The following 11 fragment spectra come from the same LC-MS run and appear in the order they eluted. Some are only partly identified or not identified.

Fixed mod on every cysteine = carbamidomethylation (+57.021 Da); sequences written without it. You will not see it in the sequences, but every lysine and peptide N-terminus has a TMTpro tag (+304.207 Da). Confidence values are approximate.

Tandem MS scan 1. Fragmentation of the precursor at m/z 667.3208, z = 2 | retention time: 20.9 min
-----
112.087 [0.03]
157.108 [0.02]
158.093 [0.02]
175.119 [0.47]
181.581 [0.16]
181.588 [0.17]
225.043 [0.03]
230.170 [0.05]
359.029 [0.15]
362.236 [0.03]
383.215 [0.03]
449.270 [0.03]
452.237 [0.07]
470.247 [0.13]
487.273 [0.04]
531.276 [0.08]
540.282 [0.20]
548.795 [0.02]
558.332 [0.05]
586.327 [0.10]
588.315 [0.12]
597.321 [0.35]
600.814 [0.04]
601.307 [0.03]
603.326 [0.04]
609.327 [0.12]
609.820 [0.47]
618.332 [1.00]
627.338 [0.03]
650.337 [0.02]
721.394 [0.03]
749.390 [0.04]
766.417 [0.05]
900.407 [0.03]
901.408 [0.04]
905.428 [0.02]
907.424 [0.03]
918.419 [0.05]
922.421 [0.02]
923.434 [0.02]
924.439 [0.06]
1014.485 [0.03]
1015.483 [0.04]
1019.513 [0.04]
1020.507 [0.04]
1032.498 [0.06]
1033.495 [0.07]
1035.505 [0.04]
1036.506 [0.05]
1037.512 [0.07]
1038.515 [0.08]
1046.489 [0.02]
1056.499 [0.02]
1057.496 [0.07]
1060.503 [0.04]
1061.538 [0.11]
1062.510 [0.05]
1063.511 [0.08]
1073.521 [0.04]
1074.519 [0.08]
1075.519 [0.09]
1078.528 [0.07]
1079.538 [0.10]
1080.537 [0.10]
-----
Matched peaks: 175.119: y1 | 362.236: b1 | 449.270: b2 | 586.327: b3 | 749.390: b4 | 157.108: y1-H2O | 158.093: y1-NH3 | 487.273: y4-H3PO4 | 650.337: y5-H3PO4 | 1061.538: b7-H3PO4 | 531.276: b7-H3PO4(2+) | 558.332: a3 | 721.394: a4 | 618.332: precursor-H3PO4(2+) | 112.087: immonium R-NH3
Candidate sequences: {"GSHYS(+79.97)SRR": "low, 50%", "GSHYSS(+79.97)RR": "low, 45%"}

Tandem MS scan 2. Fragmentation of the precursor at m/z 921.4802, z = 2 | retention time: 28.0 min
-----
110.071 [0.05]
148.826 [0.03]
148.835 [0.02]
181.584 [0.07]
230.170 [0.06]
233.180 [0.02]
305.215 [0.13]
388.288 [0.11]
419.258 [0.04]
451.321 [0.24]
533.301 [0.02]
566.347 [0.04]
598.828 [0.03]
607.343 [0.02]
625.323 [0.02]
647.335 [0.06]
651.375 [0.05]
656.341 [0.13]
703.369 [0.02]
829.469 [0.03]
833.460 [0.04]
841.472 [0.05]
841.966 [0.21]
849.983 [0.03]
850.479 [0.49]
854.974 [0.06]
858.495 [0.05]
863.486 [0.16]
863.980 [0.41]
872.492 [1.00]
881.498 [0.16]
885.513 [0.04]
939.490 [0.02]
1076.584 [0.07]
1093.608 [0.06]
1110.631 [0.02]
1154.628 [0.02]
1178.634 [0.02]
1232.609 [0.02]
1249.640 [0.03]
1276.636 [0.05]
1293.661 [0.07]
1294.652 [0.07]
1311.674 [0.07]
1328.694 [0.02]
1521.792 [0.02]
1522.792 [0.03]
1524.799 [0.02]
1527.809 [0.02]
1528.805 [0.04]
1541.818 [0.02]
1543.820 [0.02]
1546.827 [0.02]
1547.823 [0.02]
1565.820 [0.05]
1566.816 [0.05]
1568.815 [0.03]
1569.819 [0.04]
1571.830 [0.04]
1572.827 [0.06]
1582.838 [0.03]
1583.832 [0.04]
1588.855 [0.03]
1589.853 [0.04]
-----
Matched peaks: 451.321: y1 | 566.347: y2 | 885.513: y4 | 419.258: b1 | 533.301: b2 | 1110.631: y6-H3PO4 | 703.369: b4-H3PO4 | 1178.634: b7-H3PO4 | 1293.661: b8-H3PO4 | 647.335: b8-H3PO4(2+) | 872.492: precursor-H3PO4(2+) | 305.215: tag ion
Candidate sequences: {"NNTS(+79.97)RYRDK": "moderate, 80%", "NNT(+79.97)SRYRDK": "very low, 15%"}

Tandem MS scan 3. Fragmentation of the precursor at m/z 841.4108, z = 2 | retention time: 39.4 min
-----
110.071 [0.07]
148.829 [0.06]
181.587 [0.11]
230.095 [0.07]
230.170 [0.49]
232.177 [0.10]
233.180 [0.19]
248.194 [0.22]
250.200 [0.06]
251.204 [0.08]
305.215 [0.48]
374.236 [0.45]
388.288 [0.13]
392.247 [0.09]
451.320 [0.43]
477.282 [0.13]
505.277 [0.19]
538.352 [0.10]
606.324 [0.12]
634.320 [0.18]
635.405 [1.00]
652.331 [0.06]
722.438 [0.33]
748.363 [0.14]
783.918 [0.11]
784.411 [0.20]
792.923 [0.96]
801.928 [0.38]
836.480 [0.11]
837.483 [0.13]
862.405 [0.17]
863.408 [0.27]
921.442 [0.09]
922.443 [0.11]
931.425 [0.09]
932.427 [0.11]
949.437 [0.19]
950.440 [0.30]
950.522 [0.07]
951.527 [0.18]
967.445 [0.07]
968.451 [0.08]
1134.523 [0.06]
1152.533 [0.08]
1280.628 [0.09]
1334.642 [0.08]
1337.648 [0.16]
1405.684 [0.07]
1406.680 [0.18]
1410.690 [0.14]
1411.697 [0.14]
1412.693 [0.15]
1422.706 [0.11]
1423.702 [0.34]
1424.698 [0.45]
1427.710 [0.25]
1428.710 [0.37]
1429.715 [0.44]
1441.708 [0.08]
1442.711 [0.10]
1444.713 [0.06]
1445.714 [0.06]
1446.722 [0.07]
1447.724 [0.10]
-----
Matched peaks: 451.320: y1 | 538.352: y2 | 635.405: y3 | 722.438: y4 | 836.480: y5 | 950.522: y6 | 505.277: b2-H3PO4 | 634.320: b3-H3PO4 | 748.363: b4-H3PO4 | 862.405: b5-H3PO4 | 949.437: b6-H3PO4 | 305.215: tag ion
Candidate sequences: {"S(+79.97)MENNSPSK": "very high, 99%"}
Mass error: +1.9 ppm | Matched intensity: 27% | Bond coverage: 6 of 8

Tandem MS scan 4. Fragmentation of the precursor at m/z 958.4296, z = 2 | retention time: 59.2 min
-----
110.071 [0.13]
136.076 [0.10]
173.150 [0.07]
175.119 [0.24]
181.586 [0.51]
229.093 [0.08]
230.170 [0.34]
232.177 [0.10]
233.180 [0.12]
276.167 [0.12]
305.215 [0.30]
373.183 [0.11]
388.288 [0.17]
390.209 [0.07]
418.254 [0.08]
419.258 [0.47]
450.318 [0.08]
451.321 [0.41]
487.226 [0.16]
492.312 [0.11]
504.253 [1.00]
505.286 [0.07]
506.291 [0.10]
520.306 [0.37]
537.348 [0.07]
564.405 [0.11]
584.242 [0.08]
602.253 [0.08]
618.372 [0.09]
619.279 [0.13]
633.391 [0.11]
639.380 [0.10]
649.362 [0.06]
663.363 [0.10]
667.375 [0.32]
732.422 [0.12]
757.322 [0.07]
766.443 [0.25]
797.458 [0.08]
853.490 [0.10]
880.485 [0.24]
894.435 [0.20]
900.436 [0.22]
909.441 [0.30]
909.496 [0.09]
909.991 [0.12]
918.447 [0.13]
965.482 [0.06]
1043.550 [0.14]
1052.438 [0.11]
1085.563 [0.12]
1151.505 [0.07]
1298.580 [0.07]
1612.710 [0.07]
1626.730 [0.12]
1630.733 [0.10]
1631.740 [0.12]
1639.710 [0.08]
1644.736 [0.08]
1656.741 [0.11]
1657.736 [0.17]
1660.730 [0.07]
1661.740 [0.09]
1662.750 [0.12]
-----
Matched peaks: 175.119: y1 | 276.167: y2 | 390.209: y3 | 504.253: y4 | 619.279: y5 | 419.258: b1 | 520.306: b2 | 667.375: b3 | 766.443: b4 | 880.485: b5 | 1043.550: b6 | 373.183: y3-NH3 | 487.226: y4-NH3 | 602.253: y5-NH3 | 1052.438: y9-H3PO4 | 1151.505: y10-H3PO4 | 1298.580: y11-H3PO4 | 649.362: b3-H2O | 492.312: a2 | 639.380: a3 | 909.441: precursor-H3PO4(2+) | 229.093: int. NN | 136.076: immonium Y | 305.215: tag ion
Candidate sequences: {"NTFVNYSS(+79.97)DNNTR": "moderate, 70%", "NTFVNYS(+79.97)SDNNTR": "very low, 25%"}

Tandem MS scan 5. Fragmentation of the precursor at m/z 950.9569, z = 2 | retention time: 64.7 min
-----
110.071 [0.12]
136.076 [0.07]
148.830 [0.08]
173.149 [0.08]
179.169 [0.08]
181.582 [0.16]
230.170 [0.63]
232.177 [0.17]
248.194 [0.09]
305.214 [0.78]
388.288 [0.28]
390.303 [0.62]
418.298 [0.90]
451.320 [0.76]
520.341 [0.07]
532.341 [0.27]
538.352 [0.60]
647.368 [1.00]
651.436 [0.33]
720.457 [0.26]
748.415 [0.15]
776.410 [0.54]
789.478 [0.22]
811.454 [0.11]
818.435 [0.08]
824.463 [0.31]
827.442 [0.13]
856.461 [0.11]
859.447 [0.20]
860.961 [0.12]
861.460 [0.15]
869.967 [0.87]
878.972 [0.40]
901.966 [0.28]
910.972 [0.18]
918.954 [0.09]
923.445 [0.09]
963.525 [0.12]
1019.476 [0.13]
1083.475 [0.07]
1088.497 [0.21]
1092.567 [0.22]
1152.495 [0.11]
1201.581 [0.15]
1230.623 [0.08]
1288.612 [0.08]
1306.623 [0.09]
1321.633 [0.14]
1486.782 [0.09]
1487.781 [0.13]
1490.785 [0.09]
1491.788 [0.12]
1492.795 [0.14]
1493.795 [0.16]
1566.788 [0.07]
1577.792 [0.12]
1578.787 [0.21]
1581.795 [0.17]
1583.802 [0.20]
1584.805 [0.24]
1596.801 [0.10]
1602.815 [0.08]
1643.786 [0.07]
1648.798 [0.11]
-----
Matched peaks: 451.320: y1 | 538.352: y2 | 651.436: y3 | 818.435: y4 | 418.298: b1 | 532.341: b2 | 647.368: b3 | 776.410: b4 | 923.445: b5 | 1083.475: b6 | 520.341: y2-H2O | 720.457: y4-H3PO4 | 859.447: b5-CH4SO | 1019.476: b6-CH4SO | 1152.495: b7-H3PO4 | 390.303: a1 | 748.415: a4 | 901.966: precursor-H3PO4(2+) | 918.954: precursor-CH4SO(2+) | 305.214: tag ion
Candidate sequences: {"INDEM(+15.99)CS(+79.97)LSK": "very high, 99%"}
Mass error: +1.3 ppm | Matched intensity: 49% | Bond coverage: 9 of 9

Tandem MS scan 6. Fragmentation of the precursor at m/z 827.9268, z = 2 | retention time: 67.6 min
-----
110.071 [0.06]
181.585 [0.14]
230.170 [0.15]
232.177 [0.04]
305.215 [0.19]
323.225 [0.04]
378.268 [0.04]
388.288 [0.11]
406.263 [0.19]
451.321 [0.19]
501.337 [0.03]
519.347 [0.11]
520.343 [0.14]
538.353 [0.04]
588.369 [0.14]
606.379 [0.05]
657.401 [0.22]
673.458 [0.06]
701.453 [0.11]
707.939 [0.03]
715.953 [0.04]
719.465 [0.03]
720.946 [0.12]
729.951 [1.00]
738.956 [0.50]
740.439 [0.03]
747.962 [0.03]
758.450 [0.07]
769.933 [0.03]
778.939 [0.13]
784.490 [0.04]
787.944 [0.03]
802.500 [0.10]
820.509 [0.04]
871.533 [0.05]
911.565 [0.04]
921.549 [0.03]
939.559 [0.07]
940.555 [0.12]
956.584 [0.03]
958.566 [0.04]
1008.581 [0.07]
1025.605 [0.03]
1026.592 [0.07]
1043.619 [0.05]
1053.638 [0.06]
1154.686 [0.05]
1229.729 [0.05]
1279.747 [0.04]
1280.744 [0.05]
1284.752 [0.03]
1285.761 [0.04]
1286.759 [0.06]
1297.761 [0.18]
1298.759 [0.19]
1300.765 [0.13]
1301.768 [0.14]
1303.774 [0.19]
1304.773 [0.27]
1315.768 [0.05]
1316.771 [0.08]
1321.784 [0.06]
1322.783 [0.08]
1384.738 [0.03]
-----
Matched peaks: 451.321: y1 | 406.263: b1 | 519.347: b2 | 520.343: y2-H3PO4 | 657.401: y3-H3PO4 | 758.450: y4-H3PO4 | 871.533: y5-H3PO4 | 501.337: b2-H2O | 588.369: b3-H3PO4 | 701.453: b4-H3PO4 | 802.500: b5-H3PO4 | 939.559: b6-H3PO4 | 378.268: a1 | 778.939: precursor-H3PO4(2+) | 110.071: immonium H | 305.215: tag ion
Candidate sequences: {"TLS(+79.97)LTHS(+79.97)K": "high, 95%"}
Mass error: +0.1 ppm | Matched intensity: 28% | Bond coverage: 3 of 7

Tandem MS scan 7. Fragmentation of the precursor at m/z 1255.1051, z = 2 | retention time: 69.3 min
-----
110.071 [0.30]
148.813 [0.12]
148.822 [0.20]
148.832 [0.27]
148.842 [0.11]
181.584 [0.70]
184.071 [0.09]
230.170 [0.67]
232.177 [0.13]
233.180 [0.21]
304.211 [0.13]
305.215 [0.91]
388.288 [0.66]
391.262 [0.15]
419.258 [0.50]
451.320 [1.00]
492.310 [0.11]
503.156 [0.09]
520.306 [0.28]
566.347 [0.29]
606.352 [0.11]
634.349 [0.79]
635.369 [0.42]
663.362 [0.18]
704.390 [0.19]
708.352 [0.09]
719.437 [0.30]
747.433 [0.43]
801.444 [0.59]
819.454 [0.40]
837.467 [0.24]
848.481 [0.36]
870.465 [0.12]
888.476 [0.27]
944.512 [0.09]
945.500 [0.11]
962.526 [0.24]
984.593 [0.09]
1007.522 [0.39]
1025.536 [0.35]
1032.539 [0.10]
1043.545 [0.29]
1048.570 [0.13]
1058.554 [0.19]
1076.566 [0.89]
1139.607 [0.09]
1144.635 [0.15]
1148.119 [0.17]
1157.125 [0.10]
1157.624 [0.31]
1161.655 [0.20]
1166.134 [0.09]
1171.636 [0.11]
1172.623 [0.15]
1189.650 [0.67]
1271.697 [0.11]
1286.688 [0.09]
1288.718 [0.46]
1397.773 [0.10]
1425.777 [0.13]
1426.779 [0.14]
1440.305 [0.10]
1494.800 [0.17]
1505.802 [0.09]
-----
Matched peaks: 451.320: y1 | 566.347: y2 | 419.258: b1 | 520.306: b2 | 634.349: b3 | 747.433: b4 | 848.481: b5 | 962.526: b6 | 1076.566: b7 | 1189.650: b8 | 1288.718: b9 | 1425.777: b10 | 635.369: y3-H3PO4 | 819.454: y5-H3PO4 | 944.512: b6-H2O | 945.500: b6-NH3 | 1058.554: b7-H2O | 1171.636: b8-H2O | 1172.623: b8-NH3 | 1271.697: b9-NH3 | 704.390: b10-H2O(2+) | 1494.800: b11-H3PO4 | 391.262: a1 | 492.310: a2 | 606.352: a3 | 719.437: a4 | 1048.570: a7 | 1161.655: a8 | 110.071: immonium H | 305.215: tag ion | 1426.779: b10 M+1
Candidate sequences: {"NTNLTNNIVHS(+79.97)PSS(+79.97)DK": "high, 85%", "NTNLTNNIVHS(+79.97)PS(+79.97)SDK": "very low, 15%"}
Mass error: +1.9 ppm | Matched intensity: 58% | Bond coverage: 12 of 15

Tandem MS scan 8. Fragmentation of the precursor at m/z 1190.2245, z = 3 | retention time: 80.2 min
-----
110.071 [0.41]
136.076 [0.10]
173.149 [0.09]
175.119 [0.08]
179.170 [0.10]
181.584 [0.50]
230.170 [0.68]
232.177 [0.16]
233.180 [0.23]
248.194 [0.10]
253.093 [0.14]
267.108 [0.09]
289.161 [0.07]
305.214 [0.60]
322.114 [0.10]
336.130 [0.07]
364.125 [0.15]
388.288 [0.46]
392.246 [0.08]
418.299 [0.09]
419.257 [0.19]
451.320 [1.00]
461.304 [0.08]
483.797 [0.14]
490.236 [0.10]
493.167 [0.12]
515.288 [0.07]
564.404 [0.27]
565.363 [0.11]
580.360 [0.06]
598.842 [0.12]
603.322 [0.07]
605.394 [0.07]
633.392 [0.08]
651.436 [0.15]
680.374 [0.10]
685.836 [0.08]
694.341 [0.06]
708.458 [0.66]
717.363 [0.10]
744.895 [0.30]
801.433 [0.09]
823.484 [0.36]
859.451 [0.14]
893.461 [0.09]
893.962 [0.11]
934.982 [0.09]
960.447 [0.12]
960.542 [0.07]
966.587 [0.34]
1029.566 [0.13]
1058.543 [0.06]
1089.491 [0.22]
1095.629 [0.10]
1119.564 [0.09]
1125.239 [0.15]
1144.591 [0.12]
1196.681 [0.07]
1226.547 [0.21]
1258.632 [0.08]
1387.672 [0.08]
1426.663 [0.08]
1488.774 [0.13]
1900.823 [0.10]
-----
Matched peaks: 451.320: y1 | 564.404: y2 | 651.436: y3 | 708.458: y4 | 823.484: y5 | 960.542: y6 | 419.257: b1 | 966.587: b3 | 483.797: b3(2+) | 1095.629: b4 | 1196.681: b5 | 598.842: b5(2+) | 680.374: b6(2+) | 1488.774: b7 | 744.895: b7(2+) | 801.433: b8(2+) | 1029.566: y7-H3PO4 | 515.288: y7-H3PO4(2+) | 1144.591: y8-H3PO4 | 1258.632: y9-H3PO4 | 1387.672: y10-H3PO4 | 694.341: y10-H3PO4(2+) | 893.461: b10-H3PO4(2+) | 253.093: int. HD | 110.071: immonium H | 136.076: immonium Y | 305.214: tag ion | 893.962: b10-H3PO4(2+) M+1
Candidate sequences: {"NKDETYEIDS(+79.97)TVENDS(+79.97)HDGSLK": "high, 95%"}
Mass error: +1.1 ppm | Matched intensity: 54% | Bond coverage: 13 of 21

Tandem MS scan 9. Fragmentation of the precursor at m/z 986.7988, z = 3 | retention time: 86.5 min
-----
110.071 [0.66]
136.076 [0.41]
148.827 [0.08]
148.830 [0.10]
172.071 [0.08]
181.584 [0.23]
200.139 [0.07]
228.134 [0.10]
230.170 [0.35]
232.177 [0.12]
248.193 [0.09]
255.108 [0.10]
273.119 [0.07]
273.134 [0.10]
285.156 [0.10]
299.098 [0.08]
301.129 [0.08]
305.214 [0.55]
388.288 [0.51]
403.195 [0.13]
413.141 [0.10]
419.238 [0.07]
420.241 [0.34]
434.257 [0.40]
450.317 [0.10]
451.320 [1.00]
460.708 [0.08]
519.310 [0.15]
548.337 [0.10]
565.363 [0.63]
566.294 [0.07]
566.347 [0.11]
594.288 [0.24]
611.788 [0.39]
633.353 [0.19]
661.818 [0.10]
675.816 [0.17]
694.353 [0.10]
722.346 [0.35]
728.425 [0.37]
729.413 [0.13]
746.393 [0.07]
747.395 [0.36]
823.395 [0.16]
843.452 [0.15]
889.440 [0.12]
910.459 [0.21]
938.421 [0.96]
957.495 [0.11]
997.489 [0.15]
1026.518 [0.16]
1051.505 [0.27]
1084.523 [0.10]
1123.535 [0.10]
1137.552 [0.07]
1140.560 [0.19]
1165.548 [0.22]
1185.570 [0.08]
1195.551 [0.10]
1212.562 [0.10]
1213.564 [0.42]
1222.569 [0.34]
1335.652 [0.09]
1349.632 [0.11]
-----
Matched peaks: 451.320: y1 | 565.363: y2 | 728.425: y3 | 843.452: y4 | 957.495: y5 | 434.257: b1 | 594.288: b2 | 722.346: b3 | 823.395: b4 | 938.421: b5 | 1051.505: b6 | 1165.548: b7 | 1222.569: b8 | 1335.652: b9 | 548.337: y2-NH3 | 1026.518: y6-H3PO4 | 1140.560: y7-H3PO4 | 566.294: a2 | 694.353: a3 | 1137.552: a7 | 172.071: int. NG | 200.139: int. LN-CO | 228.134: int. LN | 255.108: int. GTN-H2O | 273.119: int. GTN | 285.156: int. LNG | 136.076: immonium Y | 305.214: tag ion
Candidate sequences: {"ECQTDLNGIGTNLNS(+79.97)NDYNK": "very high, 99%"}
Mass error: +0.8 ppm | Matched intensity: 54% | Bond coverage: 14 of 19

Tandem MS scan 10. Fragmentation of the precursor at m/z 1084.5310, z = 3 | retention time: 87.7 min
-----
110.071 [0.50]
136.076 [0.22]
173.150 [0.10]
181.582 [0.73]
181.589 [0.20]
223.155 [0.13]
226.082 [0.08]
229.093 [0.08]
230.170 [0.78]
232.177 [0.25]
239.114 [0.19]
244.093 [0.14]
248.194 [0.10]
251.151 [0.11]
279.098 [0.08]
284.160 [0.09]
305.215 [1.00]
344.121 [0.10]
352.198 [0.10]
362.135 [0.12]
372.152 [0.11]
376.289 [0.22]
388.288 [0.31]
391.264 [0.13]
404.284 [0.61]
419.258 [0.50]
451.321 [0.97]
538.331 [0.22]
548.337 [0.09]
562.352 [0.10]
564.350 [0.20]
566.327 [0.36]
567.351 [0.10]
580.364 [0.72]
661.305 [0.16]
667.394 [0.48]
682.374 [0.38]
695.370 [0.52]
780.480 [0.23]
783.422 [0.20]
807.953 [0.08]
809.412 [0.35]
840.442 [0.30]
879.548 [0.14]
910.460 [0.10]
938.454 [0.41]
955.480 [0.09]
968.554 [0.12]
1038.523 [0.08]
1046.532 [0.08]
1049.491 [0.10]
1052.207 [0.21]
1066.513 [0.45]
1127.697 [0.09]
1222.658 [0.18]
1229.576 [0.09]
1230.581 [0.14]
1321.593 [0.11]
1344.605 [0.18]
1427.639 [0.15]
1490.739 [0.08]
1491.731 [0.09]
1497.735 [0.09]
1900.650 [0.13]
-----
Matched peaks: 451.321: y1 | 580.364: y2 | 667.394: y3 | 780.480: y4 | 879.548: y5 | 1222.658: y8 | 404.284: b1 | 567.351: b2 | 682.374: b3 | 783.422: b4 | 840.442: b5 | 562.352: y2-H2O | 376.289: a1 | 344.121: int. NND | 352.198: int. ITH | 110.071: immonium H | 136.076: immonium Y | 305.215: tag ion
Candidate sequences: {"VYDTGSS(+79.97)NNDQITHINNDVISEK": "low, 50%", "VYDTGS(+79.97)SNNDQITHINNDVISEK": "very low, 35%", "VYDTGSSNNDQIT(+79.97)HINNDVISEK": "very low, 10%"}
Looks chimeric with: NFENEQYDT(+79.97)IELEDKDEK/3 at m/z 1084.53, with 566.327: b2 | 695.370: b3 | 809.412: b4 | 938.454: b5 | 1066.513: b6 | 1127.697: y4 | 1229.576: b7 | 1344.605: b8

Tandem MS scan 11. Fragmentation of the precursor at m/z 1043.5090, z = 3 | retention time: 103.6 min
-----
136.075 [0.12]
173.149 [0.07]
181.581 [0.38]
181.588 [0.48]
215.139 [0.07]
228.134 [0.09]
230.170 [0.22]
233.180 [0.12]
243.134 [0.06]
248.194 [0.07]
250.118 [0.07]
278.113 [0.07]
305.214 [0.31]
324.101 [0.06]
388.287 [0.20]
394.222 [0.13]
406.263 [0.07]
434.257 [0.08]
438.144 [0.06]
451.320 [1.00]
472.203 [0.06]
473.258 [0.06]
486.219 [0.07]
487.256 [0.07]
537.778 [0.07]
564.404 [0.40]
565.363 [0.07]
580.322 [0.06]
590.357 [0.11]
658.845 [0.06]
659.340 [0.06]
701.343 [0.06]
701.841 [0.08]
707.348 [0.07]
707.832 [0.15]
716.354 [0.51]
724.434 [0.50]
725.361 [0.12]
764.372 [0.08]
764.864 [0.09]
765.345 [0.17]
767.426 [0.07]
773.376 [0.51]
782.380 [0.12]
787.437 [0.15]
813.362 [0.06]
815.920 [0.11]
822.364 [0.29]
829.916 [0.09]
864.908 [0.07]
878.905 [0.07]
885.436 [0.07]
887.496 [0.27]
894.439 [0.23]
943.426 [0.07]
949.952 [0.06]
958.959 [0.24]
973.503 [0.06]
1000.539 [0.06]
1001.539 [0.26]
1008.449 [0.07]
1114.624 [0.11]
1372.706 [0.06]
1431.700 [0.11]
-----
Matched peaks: 451.320: y1 | 564.404: y2 | 724.434: y3 | 887.496: y4 | 1001.539: y5 | 1114.624: y6 | 1372.706: y8 | 434.257: b1 | 590.357: b2 | 707.832: b9(2+) | 765.345: b10(2+) | 822.364: b11(2+) | 878.905: b12(2+) | 943.426: b13(2+) | 787.437: b4-H3PO4 | 394.222: b4-H3PO4(2+) | 973.503: b6-H3PO4 | 487.256: b6-H3PO4(2+) | 537.778: b7-H3PO4(2+) | 658.845: b9-H3PO4(2+) | 1431.700: b10-H3PO4 | 716.354: b10-H3PO4(2+) | 773.376: b11-H3PO4(2+) | 813.362: b11-H2O(2+) | 829.916: b12-H3PO4(2+) | 894.439: b13-H3PO4(2+) | 958.959: b14-H3PO4(2+) | 406.263: a1 | 215.139: int. TL | 228.134: int. NI | 243.134: int. LE | 250.118: int. NY-CO | 278.113: int. NY | 324.101: int. YC | 438.144: int. NYC | 472.203: int. LEDN | 486.219: int. NIEE | 136.075: immonium Y | 305.214: tag ion
Candidate sequences: {"ERQS(+79.97)GETLEDNIEEINYCIK": "very high, 99%"}
Mass error: +0.7 ppm | Matched intensity: 70% | Bond coverage: 13 of 19

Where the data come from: The sample was sourced from Plasmodium falciparum 3D7. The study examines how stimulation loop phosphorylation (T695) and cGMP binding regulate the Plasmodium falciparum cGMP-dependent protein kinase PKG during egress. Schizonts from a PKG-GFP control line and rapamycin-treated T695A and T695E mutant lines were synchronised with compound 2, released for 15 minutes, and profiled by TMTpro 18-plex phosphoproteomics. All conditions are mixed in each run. Conditions of this sample: strain: 3D7; material: schizonts; treatment: compound 2 for 2 h then washout for 15 min; extract: phosphopeptides (SMOAC TiO2 and Fe-NTA), high pH reversed-phase fraction; tmt mix: PKG-GFP control, pkg T695A and pkg T695E lines (rapamycin treated), 3 biological x 2 technical replicates; fraction: 4. Enzymatic digestion was performed using trypsin. How were the spectra acquired? On Orbitrap Eclipse, using HCD.